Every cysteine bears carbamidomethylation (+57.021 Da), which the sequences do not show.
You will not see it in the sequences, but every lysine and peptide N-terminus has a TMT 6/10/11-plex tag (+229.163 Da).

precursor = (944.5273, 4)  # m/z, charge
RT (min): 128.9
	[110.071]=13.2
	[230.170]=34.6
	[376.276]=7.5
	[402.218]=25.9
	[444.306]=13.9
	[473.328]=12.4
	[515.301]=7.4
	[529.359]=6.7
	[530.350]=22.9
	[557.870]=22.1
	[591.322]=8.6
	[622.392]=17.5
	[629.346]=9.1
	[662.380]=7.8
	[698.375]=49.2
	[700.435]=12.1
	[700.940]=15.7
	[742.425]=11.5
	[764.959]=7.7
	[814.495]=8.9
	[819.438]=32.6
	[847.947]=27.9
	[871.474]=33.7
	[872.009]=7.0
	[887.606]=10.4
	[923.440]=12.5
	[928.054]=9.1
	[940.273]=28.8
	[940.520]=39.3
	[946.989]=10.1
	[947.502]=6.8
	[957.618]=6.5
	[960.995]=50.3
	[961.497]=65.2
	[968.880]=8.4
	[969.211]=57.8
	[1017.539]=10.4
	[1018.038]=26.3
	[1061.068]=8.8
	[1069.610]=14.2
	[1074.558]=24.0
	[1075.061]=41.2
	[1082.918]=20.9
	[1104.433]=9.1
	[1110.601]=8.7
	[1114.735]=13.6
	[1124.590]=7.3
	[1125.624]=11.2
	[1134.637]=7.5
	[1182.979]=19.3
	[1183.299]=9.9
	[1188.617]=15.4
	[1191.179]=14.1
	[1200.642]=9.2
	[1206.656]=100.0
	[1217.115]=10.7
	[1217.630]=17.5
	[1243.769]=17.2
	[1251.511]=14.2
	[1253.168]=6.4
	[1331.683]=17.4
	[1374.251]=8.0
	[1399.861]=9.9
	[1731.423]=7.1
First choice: GDINIEGPRVDIEGPEINVEGVEGGLKGPK
Estimated confidence: 99%
Modified residues: only the fixed ones | Calculated monoisotopic mass: 3774.0772 Da | Explained intensity: 64% | Source protein: AHNAK nucleoprotein (AHNAK, A0ABI8ARF9) | Measured neutral mass: 3774.080 Da | Order not fixed by the main ion series: G1-D2, G7-R9, V10-D11, I12-E13, P15-E16, G25-L26
Fragment matches: whole tag 230.170, y1 376.276, b2 402.218, y4^2 444.306, y2 473.328, b3 515.301, y6^2 529.359, y3 530.350, y7^2 557.870, b9^2 591.322, y8^2 622.392, b4 629.346, b11^2 698.375, y10^2 700.435, y10^2 isotope 700.940, b5 742.425, y11^2 764.959, y12^2 814.495, b13^2 819.438, b14^2 847.947, b6 871.474, y4 887.606, y14^2 928.054, precursor-NH3^4 940.273, precursor-NH3^4 isotope 940.520, b16^2 960.995, b16^2 isotope 961.497, y24^3 968.880, b17^2 1017.539, y17^2 1069.610, b18^2 1074.558, b18^2 isotope 1075.061, y7 1114.735, y18-NH3^2 1125.624, b20^2 1188.617, b21^2 1217.115, y8 1243.769, y10 1399.861

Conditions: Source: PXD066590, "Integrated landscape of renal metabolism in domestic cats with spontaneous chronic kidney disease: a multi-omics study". The sample originates from Felis catus. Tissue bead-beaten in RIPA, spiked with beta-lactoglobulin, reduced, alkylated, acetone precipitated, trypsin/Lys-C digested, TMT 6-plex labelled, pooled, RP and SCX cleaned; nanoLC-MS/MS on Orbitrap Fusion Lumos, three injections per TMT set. Conditions of this sample: material: kidney medulla. Proteins were cut into peptides with trypsin. Acquired on Orbitrap Fusion Lumos.